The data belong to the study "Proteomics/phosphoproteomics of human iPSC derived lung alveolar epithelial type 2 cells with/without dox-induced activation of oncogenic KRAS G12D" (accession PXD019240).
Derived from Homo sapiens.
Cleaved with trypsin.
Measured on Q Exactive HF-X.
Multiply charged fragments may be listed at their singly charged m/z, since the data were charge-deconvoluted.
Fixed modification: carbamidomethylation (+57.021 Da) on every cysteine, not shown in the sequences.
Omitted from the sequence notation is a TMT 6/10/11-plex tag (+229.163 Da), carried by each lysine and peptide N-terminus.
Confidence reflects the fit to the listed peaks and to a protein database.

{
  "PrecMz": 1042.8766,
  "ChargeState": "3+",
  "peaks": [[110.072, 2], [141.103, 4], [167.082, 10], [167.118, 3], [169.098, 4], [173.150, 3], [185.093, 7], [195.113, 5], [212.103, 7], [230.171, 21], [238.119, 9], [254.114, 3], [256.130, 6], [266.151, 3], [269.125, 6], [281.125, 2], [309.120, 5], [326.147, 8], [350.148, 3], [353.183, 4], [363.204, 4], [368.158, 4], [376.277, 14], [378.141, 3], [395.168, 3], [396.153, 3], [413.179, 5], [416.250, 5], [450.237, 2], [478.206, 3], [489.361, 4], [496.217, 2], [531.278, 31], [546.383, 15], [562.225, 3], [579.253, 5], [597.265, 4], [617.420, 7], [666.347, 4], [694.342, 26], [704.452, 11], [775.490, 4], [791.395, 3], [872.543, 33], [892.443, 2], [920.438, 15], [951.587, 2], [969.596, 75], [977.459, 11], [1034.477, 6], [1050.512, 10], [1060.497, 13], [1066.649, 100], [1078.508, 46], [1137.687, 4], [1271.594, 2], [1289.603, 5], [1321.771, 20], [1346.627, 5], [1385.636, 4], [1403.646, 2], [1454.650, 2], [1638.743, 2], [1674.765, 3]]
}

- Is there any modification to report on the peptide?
  No, none.

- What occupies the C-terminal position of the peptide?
  Lysine, written K.

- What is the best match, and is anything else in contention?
  WDYPEGTPNGGSTTLPSAPPPASAGLK
P(correct): 0.99

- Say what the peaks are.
  int. AP-28 (141.103), int. PS-18 (167.082), int. PP-28 (167.118), int. AP (169.098), int. PS (185.093), int. PP (195.113), int. PN (212.103), tag ion (230.171), int. GTP-18 (238.119), int. GTP (256.130), int. APP (266.151), int. PNG (269.125), int. PNGG (326.147), int. PSAP (353.183), int. APPP (363.204), y1 (376.277), int. PNGGS (413.179), b1 (416.250), int. PSAPP (450.237), y2 (489.361), b2 (531.278), y3 (546.383), y4 (617.420), a3 (666.347), b3 (694.342), y5 (704.452), y6 (775.490), b4 (791.395), y7 (872.543), a5 (892.443), b5 (920.438), y8-18 (951.587), y8 (969.596), b6 (977.459), a7 (1050.512), b7-18 (1060.497), y9 (1066.649), b7 (1078.508), y10 (1137.687), b9-18 (1271.594), b9 (1289.603), y12 (1321.771), b10 (1346.627), b11-18 (1385.636), b11 (1403.646), b14-18 (1674.765)

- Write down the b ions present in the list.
  b1, b2, b3, b4, b5, b6, b7, b9, b10 and b11.

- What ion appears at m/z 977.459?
  m/z 977.459 is due to b6, that is, the first 6 residues (WDYPEG), charge 1+.

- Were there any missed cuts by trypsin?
  No missed sites.

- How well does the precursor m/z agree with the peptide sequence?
  Calculated m/z: 1042.8765; error: +0.1 ppm.